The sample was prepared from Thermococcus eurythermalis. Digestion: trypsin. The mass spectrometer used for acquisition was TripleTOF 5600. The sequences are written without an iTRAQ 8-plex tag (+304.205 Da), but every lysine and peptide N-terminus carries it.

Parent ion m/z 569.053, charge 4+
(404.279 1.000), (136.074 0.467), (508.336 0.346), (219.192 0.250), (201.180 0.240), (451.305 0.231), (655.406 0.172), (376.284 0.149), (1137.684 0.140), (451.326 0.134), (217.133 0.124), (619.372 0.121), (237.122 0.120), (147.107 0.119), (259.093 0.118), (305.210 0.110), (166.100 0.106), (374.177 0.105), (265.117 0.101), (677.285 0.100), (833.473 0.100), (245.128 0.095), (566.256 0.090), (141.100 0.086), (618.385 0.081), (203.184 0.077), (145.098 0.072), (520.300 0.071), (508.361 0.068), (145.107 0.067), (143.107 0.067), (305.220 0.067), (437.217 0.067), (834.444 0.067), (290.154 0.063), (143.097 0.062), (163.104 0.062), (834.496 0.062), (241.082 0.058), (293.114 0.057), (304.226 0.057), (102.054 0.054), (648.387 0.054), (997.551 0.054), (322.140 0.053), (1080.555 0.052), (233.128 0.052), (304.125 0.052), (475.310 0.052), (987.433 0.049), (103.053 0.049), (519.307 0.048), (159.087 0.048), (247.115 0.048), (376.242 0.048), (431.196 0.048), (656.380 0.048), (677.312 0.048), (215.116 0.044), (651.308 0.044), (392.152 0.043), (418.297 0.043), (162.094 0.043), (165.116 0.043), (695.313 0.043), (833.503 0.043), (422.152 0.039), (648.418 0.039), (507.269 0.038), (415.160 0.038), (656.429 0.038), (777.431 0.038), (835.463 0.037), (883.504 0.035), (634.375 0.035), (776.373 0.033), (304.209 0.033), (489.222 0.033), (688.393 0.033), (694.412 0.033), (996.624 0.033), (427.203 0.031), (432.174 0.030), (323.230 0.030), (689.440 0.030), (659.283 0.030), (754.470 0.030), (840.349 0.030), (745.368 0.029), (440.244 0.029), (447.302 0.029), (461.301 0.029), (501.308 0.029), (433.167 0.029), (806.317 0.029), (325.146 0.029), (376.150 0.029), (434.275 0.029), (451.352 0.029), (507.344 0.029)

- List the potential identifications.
  VPFEGYTYEEVFGK
Assignment confidence: 99%
Other possibilities: -

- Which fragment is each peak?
  imm E = 102.054; imm Y = 136.074; GYT-H2O internal = 304.125; whole tag = 305.210; GYT internal = 322.140; a1+ = 376.284; b1+ = 404.279; YEE internal = 422.152; y1+ = 451.326; y2+ = 508.336; b3+ = 648.387; y3+ = 655.406; y4+ = 754.470; b4+ = 777.431; b5+ = 834.444; y5+ = 883.504; b7-H2O+ = 1080.555

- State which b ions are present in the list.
  b1, b3, b4 and b5.

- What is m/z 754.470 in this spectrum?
  The ion y4+ gives the peak at m/z 754.470; it corresponds to the last 4 residues (VFGK), charge 1+.

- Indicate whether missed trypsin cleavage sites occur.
  None present.